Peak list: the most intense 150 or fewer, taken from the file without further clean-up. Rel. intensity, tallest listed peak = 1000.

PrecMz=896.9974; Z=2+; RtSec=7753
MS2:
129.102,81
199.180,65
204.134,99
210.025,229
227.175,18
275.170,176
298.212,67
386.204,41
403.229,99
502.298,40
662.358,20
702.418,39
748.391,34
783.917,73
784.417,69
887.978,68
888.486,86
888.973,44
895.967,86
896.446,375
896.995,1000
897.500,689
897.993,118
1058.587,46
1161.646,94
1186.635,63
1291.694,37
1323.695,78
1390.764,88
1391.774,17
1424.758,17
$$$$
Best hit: IIAATHQNLESLVQAGK [99%]
Modifications: none
Mass error: -2.3 ppm
Bond coverage: 11 of 16
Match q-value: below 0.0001
Source protein: DNA-binding transcriptional regulator NtrC (glnG, Q88CY1)
Residues: 277-293
Taxon: Pseudomonas putida
Neutral mass: 1791.980 Da
Ions assigned:
204.134 → y2
275.170 → y3
403.229 → y4
502.298 → y5
702.418 → y7
1058.587 → y10
1186.635 → y11
1323.695 → y12
662.358 → y12^2+
1424.758 → y13
748.391 → y14^2+
783.917 → y15^2+
227.175 → b2
298.212 → b3
1291.694 → b12
1390.764 → b13
129.102 → y1-H2O
386.204 → y4-NH3
199.180 → a2
887.978 → precursor-H2O^2+
888.486 → precursor-NH3^2+
896.995 → precursor^2+
784.417 → y15^2+ isotope
897.500 → precursor^2+ isotope
1391.774 → b13 isotope

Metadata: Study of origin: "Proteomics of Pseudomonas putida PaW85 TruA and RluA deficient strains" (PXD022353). The sample was obtained from Pseudomonas putida KT2440. Conditions of this sample: strain: PaW85 (KT2440 isogenic); material: whole cells; genotype: truA deletion; medium: M9 glucose + casamino acids; time: mid-log phase. The peptides come from proteins digested with trypsin. MS instrument: LTQ Orbitrap XL.